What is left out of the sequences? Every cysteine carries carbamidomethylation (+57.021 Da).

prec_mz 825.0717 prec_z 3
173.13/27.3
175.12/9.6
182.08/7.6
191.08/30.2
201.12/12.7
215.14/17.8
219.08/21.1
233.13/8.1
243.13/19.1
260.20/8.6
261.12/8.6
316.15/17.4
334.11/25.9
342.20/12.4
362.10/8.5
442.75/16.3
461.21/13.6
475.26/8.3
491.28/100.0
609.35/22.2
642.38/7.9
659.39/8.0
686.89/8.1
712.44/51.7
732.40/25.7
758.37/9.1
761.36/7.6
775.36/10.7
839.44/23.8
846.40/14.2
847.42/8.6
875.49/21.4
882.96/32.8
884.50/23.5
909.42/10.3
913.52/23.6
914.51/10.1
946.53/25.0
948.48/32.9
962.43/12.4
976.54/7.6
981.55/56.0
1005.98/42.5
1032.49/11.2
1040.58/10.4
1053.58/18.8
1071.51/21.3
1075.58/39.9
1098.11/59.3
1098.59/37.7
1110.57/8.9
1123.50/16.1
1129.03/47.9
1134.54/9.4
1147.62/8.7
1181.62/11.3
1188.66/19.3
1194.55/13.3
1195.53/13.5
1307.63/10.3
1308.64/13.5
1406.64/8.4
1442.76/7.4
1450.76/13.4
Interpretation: AGFEAAEVAWPYAEPPQALASAAR
Conf.: 90%
Mods: none; Chemical formula: C113H165N29O34; Mass error: -5.7 ppm; Cleavages seen: 10 of 23
Annotated peaks: 175.12 [y(1)] | 475.26 [y(5)] | 659.39 [y(7)] | 884.50 [y(9)] | 442.75 [y(9)++] | 981.55 [y(10)] | 491.28 [y(10)++] | 1110.57 [y(11)] | 1181.62 [y(12)] | 775.36 [b(8)] | 846.40 [b(9)] | 1032.49 [b(10)] | 461.21 [internal PYAE]
Another precursor seems to contribute: TVDFLEAYPGILGQK (2+, m/z 825.94): 201.12 [b(2)] | 316.15 [b(3)] | 712.44 [y(7)] | 875.49 [y(8)] | 946.53 [y(9)] | 1075.58 [y(10)] | 1188.66 [y(11)] | 1450.76 [y(13)]

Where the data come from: Biological source: Cricetulus griseus. Conditions of this sample: strain: CHO-K1 (monoclonal antibody producing); material: cells; medium: SFM-II; treatment: temperature shift to 31 °C. Cleavage enzyme: trypsin. Peptides were fragmented with HCD and the spectra were recorded on Orbitrap Eclipse.